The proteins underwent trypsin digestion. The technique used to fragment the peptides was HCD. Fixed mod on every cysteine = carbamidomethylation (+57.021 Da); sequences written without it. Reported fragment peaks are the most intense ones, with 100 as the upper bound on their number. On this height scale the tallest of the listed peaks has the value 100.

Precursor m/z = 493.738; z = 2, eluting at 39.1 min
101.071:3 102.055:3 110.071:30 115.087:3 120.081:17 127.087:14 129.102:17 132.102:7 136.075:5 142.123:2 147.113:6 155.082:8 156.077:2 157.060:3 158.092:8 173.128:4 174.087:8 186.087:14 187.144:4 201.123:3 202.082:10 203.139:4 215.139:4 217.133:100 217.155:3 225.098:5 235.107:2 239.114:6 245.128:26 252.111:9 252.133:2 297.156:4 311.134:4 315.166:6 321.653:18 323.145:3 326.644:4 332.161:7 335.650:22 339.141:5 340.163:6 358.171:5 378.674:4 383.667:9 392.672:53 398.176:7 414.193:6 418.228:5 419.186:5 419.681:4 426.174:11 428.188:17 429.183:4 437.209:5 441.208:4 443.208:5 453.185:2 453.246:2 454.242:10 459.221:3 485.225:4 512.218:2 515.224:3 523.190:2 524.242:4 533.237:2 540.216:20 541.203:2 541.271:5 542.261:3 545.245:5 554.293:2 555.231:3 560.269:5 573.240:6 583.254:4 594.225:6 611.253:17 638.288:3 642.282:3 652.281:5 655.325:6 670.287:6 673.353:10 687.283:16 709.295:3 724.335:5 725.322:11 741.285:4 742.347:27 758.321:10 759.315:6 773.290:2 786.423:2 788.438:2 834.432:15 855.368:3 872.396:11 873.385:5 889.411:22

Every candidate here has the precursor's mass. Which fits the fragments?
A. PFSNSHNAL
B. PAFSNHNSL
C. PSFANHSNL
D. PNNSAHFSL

Option A: PFSNSHNAL. Per candidate, the matched b and y ions number 15 for A, 4 for B, 6 for C and 5 for D.

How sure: confident
Peak labels: 110.07 = H immonium | 120.08 = F immonium | 132.10 = y1 | 158.09 = internal-NA-CO | 174.09 = internal-SN-CO | 186.09 = internal-NA | 202.08 = internal-SN | 203.14 = y2 | 217.13 = a2 | 225.10 = internal-SH | 235.11 = internal-FS | 245.13 = b2 | 252.11 = internal-HN | 323.15 = internal-HNA | 326.64 = b6-H2O++ | 332.16 = b3 | 335.65 = b6++ | 339.14 = internal-NSH | 383.67 = b7-H2O++ | 392.67 = b7++ | 419.19 = b8-H2O++ | 419.68 = b8-NH3++ | 426.17 = internal-SNSH | 428.19 = b8++ | 429.18 = b4-NH3 | 437.21 = y4-NH3 | 453.19 = internal-NSHN | 454.24 = y4 | 485.23 = prec-NH3++ | 515.22 = b5-H2O | 524.24 = y5-NH3 | 533.24 = b5 | 541.27 = y5 | 638.29 = y6-NH3 | 652.28 = b6-H2O | 655.33 = y6 | 670.29 = b6 | 724.34 = y7-H2O | 725.32 = y7-NH3 | 742.35 = y7 | 855.37 = b8 | 872.40 = y8-NH3 | 889.41 = y8